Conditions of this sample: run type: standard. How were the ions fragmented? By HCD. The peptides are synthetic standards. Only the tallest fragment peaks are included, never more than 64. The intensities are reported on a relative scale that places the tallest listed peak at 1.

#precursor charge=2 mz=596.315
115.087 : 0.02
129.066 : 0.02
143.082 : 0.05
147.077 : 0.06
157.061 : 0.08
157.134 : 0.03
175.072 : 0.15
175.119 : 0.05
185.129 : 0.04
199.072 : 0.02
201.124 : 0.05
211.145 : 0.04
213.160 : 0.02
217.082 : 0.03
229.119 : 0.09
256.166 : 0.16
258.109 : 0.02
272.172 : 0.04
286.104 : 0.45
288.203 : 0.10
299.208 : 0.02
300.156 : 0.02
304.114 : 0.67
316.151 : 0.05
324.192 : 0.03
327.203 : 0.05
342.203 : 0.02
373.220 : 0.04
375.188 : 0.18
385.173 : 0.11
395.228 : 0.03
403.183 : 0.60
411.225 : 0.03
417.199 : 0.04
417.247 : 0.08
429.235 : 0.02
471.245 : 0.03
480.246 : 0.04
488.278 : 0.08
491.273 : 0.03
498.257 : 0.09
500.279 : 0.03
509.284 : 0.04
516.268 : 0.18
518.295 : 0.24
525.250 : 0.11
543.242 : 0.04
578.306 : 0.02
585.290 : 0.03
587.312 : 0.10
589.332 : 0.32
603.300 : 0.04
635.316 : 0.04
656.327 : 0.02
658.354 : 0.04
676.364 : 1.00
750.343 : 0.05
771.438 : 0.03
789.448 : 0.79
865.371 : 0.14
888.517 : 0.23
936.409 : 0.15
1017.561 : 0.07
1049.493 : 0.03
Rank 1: SSEVLSATELR
Conf.: 0.99
Modified residues: none; Molecular formula: C49H86N14O20; Theoretical neutral mass: 1190.6143 Da; Explained intensity: 82%; Observed mass: 1190.615 Da
Peaks accounted for: 147.077 = a2; 157.061 = b2-H2O; 175.072 = b2; 175.119 = y1; 199.072 = int(SE-H2O); 201.124 = int(LS); 213.160 = int(VL); 217.082 = int(SE); 229.119 = int(EV); 286.104 = b3-H2O; 288.203 = y2; 304.114 = b3; 316.151 = int(SEV); 324.192 = int(EVL-H2O); 342.203 = int(EVL); 375.188 = a4; 385.173 = b4-H2O; 395.228 = y7(2+); 403.183 = b4; 417.247 = y3; 429.235 = int(SEVL); 498.257 = b5-H2O; 500.279 = y4-H2O; 509.284 = y9(2+); 516.268 = b5; 518.295 = y4; 585.290 = b6-H2O; 587.312 = p-H2O(2+); 589.332 = y5; 603.300 = b6; 656.327 = b7-H2O; 658.354 = y6-H2O; 676.364 = y6; 771.438 = y7-H2O; 789.448 = y7; 888.517 = y8; 1017.561 = y9
Looks chimeric with: AALADDFDTPR (2+, m/z 596.29): 143.082 = b2; 256.166 = b3; 272.172 = y2; 327.203 = b4; 373.220 = y3; 635.316 = y5; 750.343 = y6; 865.371 = y7; 936.409 = y8; 1049.493 = y9